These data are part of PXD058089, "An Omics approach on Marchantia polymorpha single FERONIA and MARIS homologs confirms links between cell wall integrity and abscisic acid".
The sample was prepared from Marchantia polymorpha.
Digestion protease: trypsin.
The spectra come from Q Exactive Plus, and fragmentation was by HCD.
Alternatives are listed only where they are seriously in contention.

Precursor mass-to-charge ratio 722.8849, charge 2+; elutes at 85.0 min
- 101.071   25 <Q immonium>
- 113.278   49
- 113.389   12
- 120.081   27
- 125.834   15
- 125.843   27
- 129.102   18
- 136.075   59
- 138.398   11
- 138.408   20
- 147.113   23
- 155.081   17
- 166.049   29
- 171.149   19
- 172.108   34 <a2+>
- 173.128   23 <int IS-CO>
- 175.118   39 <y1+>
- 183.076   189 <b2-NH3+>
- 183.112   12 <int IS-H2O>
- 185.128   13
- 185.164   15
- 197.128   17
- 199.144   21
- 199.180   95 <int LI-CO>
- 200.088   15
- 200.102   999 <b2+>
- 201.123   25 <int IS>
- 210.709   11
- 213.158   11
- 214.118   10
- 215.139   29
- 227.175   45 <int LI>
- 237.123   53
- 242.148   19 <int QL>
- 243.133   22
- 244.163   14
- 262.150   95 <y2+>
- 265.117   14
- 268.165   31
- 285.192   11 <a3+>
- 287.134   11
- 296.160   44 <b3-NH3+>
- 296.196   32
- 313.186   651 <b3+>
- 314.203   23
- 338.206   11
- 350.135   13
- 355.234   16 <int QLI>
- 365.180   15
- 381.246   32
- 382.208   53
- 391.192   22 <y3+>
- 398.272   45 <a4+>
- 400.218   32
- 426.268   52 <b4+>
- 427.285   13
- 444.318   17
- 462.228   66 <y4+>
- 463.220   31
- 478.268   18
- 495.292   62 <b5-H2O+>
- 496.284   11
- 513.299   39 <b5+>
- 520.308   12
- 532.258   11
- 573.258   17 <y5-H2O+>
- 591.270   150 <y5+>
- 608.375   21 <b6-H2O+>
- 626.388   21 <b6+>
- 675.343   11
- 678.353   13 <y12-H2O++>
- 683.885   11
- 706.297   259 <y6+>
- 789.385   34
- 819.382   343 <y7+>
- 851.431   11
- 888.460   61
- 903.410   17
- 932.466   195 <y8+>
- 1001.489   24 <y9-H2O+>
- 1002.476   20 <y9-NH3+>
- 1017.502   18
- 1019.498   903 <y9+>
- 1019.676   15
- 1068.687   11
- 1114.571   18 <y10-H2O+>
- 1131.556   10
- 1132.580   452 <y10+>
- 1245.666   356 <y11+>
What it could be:
* AQLISLLDEAESR | 99%
PTMs: none
Monoisotopic mass: 1443.7569 Da
Precursor mass error: -1.2 ppm
Share of listed intensity explained: 83%
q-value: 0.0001
Order not fixed by the main ion series: A1-Q2